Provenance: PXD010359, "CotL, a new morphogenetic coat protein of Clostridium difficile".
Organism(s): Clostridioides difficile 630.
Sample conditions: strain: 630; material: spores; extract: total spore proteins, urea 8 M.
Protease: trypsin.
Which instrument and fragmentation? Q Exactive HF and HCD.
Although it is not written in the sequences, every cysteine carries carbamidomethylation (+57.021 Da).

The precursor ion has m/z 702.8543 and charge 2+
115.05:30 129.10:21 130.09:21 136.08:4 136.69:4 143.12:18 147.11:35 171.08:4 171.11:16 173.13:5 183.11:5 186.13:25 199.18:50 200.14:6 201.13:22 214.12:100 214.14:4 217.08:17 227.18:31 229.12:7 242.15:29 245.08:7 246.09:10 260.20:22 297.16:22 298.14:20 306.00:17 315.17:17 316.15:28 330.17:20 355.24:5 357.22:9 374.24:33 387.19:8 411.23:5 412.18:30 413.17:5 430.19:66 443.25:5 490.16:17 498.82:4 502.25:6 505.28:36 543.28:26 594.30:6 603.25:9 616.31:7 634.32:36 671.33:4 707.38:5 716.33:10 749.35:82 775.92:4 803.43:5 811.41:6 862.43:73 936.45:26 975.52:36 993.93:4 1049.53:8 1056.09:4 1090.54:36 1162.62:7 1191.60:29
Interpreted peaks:
  214.12 b2
  749.35 y6
  862.43 y7
  430.19 b4
  199.18 internal LL-CO
  634.32 y5
  975.52 y8
  1090.54 y9
  505.28 y4
  147.11 y1
  374.24 y3
  227.18 internal LL
  115.05 b1
  412.18 b4-H2O
  1191.60 y10
  543.28 b5
  186.13 a2
  297.16 b3-H2O
  201.13 internal VT
  260.20 y2
  130.09 y1-NH3
  129.10 y1-H2O
  330.17 internal TDL
  490.16 internal DEMN
  315.17 b3
  217.08 internal TD
  246.09 internal MN
  357.22 y3-NH3
  245.08 internal DE
  616.31 y5-H2O
  229.12 internal DL
  183.11 internal VT-H2O
  173.13 internal VT-CO
Proposed sequence: (+43.01)-AVTDLLDEMNIK (confidence 90%)
Modifications: carbamylation on the N-terminus; Elemental formula: C59H101N15O22S; Precursor mass error: -1.8 ppm; Observed mass: 1403.694 Da; Residues whose order the peaks leave open: none